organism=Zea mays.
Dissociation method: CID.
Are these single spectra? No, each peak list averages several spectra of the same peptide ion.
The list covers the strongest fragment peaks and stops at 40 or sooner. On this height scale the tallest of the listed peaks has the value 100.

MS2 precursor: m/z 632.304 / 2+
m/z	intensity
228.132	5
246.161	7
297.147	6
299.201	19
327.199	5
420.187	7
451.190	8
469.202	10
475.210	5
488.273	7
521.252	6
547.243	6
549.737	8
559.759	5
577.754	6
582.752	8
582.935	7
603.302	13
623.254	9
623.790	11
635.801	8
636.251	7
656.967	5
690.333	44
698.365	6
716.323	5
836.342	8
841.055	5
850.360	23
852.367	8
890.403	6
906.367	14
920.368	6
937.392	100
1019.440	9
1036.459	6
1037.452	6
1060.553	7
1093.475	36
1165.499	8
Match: VAGVSC[+57.0215]SDLEAR
Match confidence: 0.99
Close rivals: -
Modified residues: carbamidomethylation on C6
Formula: C50H86N16O20S
Bond coverage: 8 of 11
Identified fragments: 937.39 = y8 | 690.33 = y6 | 1093.48 = y10 | 850.36 = y7 | 299.20 = a4 | 603.30 = y5 | 623.79 = precursor-17^2 | 469.20 = y8^2 | 1019.44 = y9-17 | 582.75 = y11^2 | 488.27 = y4 | 1036.46 = y9 | 1037.45 = y9 M+1 | 920.37 = y8-17 | 547.24 = y10^2 | 327.20 = b4 | 228.13 = b3